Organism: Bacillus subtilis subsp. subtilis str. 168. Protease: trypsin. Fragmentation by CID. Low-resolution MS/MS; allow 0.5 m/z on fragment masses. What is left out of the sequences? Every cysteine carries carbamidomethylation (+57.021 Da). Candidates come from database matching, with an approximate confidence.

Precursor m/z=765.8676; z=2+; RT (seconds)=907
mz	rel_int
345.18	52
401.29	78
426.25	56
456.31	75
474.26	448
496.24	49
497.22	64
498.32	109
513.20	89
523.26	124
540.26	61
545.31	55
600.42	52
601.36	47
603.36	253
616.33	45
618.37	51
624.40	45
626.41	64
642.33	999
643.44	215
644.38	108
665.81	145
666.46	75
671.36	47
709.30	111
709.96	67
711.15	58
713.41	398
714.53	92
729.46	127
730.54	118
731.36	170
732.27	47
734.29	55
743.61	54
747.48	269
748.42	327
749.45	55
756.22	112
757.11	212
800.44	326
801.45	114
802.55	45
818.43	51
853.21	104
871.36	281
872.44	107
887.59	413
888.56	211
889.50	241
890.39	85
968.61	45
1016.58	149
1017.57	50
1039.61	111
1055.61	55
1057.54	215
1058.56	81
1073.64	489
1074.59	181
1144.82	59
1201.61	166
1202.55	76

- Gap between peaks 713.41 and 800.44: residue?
  Observed 87.03, residue mass 87.03, matched to serine (S).

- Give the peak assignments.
  474.26 is y4; 545.31 is y5 +A; 642.33 is y6 +P; 713.41 is y7 +A; 800.44 is y8 +S; 887.59 is y9 +S; 1016.58 is y10 +E; 1073.64 is y11 +G; 1201.61 is y13 +GA; 665.81 is y14++ +E; 709.30 is y15++ +S; 731.36 is b8; 818.43 is b9 +S; 889.50 is b10 +A; 1057.54 is b12 +PA; 456.31 is y4-H2O; 624.40 is y6-H2O; 1055.61 is y11-H2O; 497.22 is b6-H2O; 626.41 is b7-H2O; 871.36 is b10-H2O; 968.61 is b11-H2O; 1039.61 is b12-H2O; 616.33 is a7; 757.11 is precursor-H2O++; 643.44 is y6 isotope; 714.53 is y7 isotope; 732.27 is b8 isotope; 801.45 is y8 isotope; 872.44 is b10-H2O isotope; 888.56 is y9 isotope; 890.39 is b10 isotope; 1017.57 is y10 isotope; 1058.56 is b12 isotope; 1074.59 is y11 isotope; 1202.55 is y13 isotope

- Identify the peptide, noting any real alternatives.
  - ISEGAGESSAPAPTEK (confident, 99%)

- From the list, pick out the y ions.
  y4, y5, y6, y7, y8, y9, y10, y11, y13, y14 and y15.